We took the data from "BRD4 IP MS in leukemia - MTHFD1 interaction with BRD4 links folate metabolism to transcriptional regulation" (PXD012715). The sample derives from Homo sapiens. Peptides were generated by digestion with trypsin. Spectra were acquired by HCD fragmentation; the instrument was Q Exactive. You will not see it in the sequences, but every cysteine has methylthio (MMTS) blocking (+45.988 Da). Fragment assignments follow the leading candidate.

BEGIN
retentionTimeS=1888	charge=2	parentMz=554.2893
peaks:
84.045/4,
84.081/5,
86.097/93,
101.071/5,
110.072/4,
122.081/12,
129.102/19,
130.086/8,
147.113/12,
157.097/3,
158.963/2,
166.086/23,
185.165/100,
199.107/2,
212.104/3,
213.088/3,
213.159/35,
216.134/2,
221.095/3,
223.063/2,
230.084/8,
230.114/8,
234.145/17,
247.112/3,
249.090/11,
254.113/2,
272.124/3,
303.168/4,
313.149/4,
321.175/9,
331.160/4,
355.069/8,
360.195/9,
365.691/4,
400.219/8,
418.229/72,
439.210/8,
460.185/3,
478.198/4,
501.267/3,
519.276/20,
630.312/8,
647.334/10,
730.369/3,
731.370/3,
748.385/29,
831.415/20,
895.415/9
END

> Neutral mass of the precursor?
The value is 1106.564 Da, the product of (m/z − 1.00728) and 2.

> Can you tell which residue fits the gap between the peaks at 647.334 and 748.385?
gap=101.051; residue=threonine (T); residue mass=101.048

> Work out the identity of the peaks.
y1 147.113, y2 234.145, y3 321.175, y4 418.229, y5 519.276, y6 647.334, y7 748.385, y8 895.415, b2 213.159, b3 360.195, y1-H2O 129.102, y1-NH3 130.086, y2-H2O 216.134, y3-H2O 303.168, y4-H2O 400.219, y5-H2O 501.267, y6-NH3 630.312, y7-H2O 730.369, y7-H2O++ 365.691, y8-CH4SO 831.415, y8-H2O++ 439.210, a2 185.165, internal TP 199.107, internal TQ-H2O 212.104, internal M[Oxidation]T-CO 221.095, internal TQ 230.114, internal VM[Oxidation] 247.112, internal M[Oxidation]T 249.090, internal PSS-H2O 254.113, internal PSS 272.124, internal TQT-H2O 313.149, internal TQT 331.160, internal M[Oxidation]TQT 478.198, imm(Q-NH3) 84.045, imm(K-NH3) 84.081, imm(L/I) 86.097, imm(Q) 101.071

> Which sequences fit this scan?
IVM[Oxidation]TQTPSSK
Chance of being right: 0.99

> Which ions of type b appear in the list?
b2 and b3.